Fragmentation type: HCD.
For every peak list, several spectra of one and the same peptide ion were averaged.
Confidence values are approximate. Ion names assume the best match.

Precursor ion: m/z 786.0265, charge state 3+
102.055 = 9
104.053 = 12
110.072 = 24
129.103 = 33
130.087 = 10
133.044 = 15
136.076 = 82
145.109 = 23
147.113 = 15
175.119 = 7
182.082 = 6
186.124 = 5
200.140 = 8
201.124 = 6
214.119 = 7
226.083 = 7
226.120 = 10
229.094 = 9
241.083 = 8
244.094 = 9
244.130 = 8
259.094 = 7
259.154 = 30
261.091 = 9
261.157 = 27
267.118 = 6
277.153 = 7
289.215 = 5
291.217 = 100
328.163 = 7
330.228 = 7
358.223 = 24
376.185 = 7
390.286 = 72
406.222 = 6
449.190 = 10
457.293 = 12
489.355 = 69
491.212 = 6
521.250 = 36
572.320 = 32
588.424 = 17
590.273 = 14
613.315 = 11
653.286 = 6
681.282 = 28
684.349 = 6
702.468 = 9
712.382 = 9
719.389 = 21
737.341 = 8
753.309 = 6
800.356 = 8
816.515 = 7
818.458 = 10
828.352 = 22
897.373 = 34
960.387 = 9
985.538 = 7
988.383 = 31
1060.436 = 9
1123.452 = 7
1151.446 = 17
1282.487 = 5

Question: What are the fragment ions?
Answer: 291.22 = y1 | 390.29 = y2 | 489.36 = y3 | 588.42 = y4 | 702.47 = y5 | 816.52 = y6 | 259.15 = b1 | 406.22 = b2 | 521.25 = b3 | 681.28 = b4 | 828.35 = b5 | 988.38 = b6 | 1151.45 = b7 | 1282.49 = b8 | 653.29 = a4 | 800.36 = a5 | 960.39 = a6 | 1123.45 = a7 | 186.12 = internal NV-CO | 214.12 = internal NV | 226.08 = internal EN-H2O | 229.09 = internal NN | 241.08 = internal EE-H2O | 244.09 = internal EN | 259.09 = internal EE | 261.09 = internal ME | 328.16 = internal NNV | 102.06 = immonium E | 104.05 = immonium M | 133.04 = immonium C(cam) | 136.08 = immonium Y | 145.11 = tag ion

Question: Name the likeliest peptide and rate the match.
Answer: (+144.10)-NFDC(+57.02)FC(+57.02)YMEENNVVVK(+144.10) - very strong

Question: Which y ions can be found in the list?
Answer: y1, y2, y3, y4, y5 and y6.

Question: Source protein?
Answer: Merozoite surface protein P38 (PFS38, Q8I423), residues 124 to 139.